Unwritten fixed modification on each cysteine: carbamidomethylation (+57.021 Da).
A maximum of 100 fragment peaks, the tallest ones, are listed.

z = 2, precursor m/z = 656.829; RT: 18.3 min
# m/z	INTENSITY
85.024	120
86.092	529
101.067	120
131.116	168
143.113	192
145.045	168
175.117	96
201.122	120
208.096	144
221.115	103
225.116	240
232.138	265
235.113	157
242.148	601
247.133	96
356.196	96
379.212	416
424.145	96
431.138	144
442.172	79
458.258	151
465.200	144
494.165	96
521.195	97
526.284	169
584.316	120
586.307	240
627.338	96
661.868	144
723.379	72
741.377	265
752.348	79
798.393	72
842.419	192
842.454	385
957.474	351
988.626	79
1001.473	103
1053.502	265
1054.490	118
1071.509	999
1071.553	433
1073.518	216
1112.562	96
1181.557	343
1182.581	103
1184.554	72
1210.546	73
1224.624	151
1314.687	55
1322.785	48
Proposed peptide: IQNDTNTFFGR
Certainty: almost certain
Molecular formula: C57H85N17O19 | Monoisotopic mass: 1311.6208 Da | Intensity explained: 39% | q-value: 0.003 | Protein: Uncharacterized protein (MS3_00002832, A0A6A5DAG7) | Residues: 49-59 | Precursor neutral mass: 1311.643 Da | Order taken from the database: I1-Q2
Assignments:
- y1, 175.117
- y2, 232.138
- b2, 242.148
- b3, 356.196
- y3, 379.212
- y4, 526.284
- y5, 627.338
- y6, 741.377
- y7, 842.419
- y9-H2O, 1053.502
- y9, 1071.509
- y10-H2O, 1181.557

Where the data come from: The sample originates from Schistosoma haematobium. First in-depth proteomic characterisation of Schistosoma haematobium extracts that interact with the host: adult excretory/secretory products, adult tegument, egg excretory/secretory products and soluble egg antigens. Adult ES, tegument and egg ES were fractionated by OFFGEL electrophoresis into 24 fractions per replicate, while soluble egg antigen samples were digested in solution; numbers of replicates differ between extracts. Conditions of this sample: run type: fraction series; strain: Egyptian strain; extract: OFFGEL fraction, trypsin digest; fraction: 10. Protease used: trypsin. Instrument | TripleTOF 5600.